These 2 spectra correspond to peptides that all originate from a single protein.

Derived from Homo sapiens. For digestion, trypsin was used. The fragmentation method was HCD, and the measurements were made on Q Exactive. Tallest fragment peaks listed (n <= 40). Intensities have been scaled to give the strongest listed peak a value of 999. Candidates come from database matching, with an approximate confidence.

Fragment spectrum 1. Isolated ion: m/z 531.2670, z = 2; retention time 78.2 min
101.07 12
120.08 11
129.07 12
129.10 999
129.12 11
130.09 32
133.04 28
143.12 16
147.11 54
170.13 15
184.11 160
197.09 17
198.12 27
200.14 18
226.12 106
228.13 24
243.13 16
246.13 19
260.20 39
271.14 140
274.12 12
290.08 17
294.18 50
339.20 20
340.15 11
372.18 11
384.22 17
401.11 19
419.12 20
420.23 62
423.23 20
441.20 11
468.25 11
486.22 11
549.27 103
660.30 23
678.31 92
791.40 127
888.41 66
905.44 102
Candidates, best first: {"(cam)-VNLEEC(cam)LK": "probable, 85%", "other": "outside chance, 15%"}
Peaks accounted for: 129.10 [a1], 130.09 [y1-NH3], 133.04 [immonium C(cam)], 147.11 [y1], 200.14 [int(NL-CO)], 228.13 [int(NL)], 243.13 [int(LE)], 246.13 [int(C(cam)L-CO)], 260.20 [y2], 271.14 [b2], 274.12 [int(C(cam)L)], 290.08 [int(EC(cam))], 372.18 [int(LEE)], 384.22 [b3], 401.11 [int(EEC(cam)-H2O)], 419.12 [int(EEC(cam))], 420.23 [y3], 486.22 [int(NLEE)], 549.27 [y4], 660.30 [y5-H2O], 678.31 [y5], 791.40 [y6], 888.41 [y7-NH3], 905.44 [y7]

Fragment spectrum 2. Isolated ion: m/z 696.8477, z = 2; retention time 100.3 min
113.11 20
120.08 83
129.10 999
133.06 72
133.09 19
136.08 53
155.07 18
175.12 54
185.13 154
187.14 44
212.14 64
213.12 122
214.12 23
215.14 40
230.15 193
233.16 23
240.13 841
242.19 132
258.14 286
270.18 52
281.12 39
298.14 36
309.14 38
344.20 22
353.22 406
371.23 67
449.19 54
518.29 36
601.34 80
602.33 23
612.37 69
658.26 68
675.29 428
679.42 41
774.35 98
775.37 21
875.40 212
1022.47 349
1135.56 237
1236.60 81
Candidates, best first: {"(cam)-VTIFTVPENC(cam)R": "probable, 85%", "other": "outside chance, 15%"}
Peaks accounted for: 120.08 [immonium F], 129.10 [a1], 175.12 [y1], 187.14 [int(TI-CO)], 215.14 [int(TI)], 230.15 [a2], 240.13 [b2-H2O], 258.14 [b2], 353.22 [b3-H2O], 371.23 [b3], 449.19 [y3], 518.29 [b4], 601.34 [b5-H2O], 658.26 [y5-NH3], 675.29 [y5], 774.35 [y6], 875.40 [y7], 1022.47 [y8], 1135.56 [y9], 1236.60 [y10]

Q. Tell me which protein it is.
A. Desmocollin-1 (DSC1, Q08554).

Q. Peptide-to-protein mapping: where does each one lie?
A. VNLEECLK (50-57), VTIFTVPENCR (246-256).

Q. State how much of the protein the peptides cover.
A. In residues: 19 of 894, or 2%.